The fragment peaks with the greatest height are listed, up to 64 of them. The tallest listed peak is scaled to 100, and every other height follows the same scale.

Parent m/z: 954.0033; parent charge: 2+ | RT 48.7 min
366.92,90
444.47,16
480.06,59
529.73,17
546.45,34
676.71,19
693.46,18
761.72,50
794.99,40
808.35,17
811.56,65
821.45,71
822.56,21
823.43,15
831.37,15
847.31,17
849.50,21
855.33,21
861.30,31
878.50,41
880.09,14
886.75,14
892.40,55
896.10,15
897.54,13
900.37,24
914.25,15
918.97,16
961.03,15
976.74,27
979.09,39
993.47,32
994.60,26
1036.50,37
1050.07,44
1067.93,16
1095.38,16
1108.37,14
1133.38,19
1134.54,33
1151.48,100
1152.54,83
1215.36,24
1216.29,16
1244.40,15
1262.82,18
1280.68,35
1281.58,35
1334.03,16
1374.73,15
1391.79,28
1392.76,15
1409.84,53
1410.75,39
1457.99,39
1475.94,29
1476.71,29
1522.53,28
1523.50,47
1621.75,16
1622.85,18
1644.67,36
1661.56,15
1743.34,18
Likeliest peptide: [Carbamidomethyl]-EVVLEEGTTAFKNWVK
Match probability: 45%
Not ruled out: E[Carbamidomethyl]VVLEEGTTAFKNWVK - 40%
Positional isomers that this scan does not fully resolve.
Measured neutral mass: 1905.992 Da
Fragment annotation under the best match:
366.92,90 "n/a"
444.47,16 "n/a"
480.06,59 "n/a"
529.73,17 "n/a"
546.45,34 "y4"
676.71,19 "n/a"
693.46,18 "n/a"
761.72,50 "y13++"
794.99,40 "n/a"
808.35,17 "n/a"
811.56,65 "y14++"
821.45,71 "y6"
822.56,21 "y6 13C"
823.43,15 "n/a"
831.37,15 "b14++"
847.31,17 "n/a"
849.50,21 "n/a"
855.33,21 "n/a"
861.30,31 "y15++"
878.50,41 "n/a"
880.09,14 "n/a"
886.75,14 "n/a"
892.40,55 "y7"
896.10,15 "n/a"
897.54,13 "n/a"
900.37,24 "n/a"
914.25,15 "b8"
918.97,16 "n/a"
961.03,15 "n/a"
976.74,27 "n/a"
979.09,39 "n/a"
993.47,32 "y8"
994.60,26 "y8 13C"
1036.50,37 "n/a"
1050.07,44 "n/a"
1067.93,16 "n/a"
1095.38,16 "n/a"
1108.37,14 "n/a"
1133.38,19 "n/a"
1134.54,33 "n/a"
1151.48,100 "y10"
1152.54,83 "y10 13C"
1215.36,24 "n/a"
1216.29,16 "n/a"
1244.40,15 "n/a"
1262.82,18 "n/a"
1280.68,35 "y11"
1281.58,35 "y11 13C"
1334.03,16 "n/a"
1374.73,15 "n/a"
1391.79,28 "y12-H2O"
1392.76,15 "y12-H2O 13C"
1409.84,53 "y12"
1410.75,39 "y12 13C"
1457.99,39 "n/a"
1475.94,29 "b13"
1476.71,29 "n/a"
1522.53,28 "n/a"
1523.50,47 "n/a"
1621.75,16 "y14"
1622.85,18 "y14 13C"
1644.67,36 "n/a"
1661.56,15 "n/a"
1743.34,18 "n/a"

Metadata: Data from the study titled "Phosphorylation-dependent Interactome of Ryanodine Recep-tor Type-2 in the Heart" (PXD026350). Species sampled: Mus musculus. Sample conditions: material: heart ventricle lysate. Proteolysis: trypsin. Measured on LTQ Orbitrap Discovery (CID). Fragment tolerance: 0.5 m/z.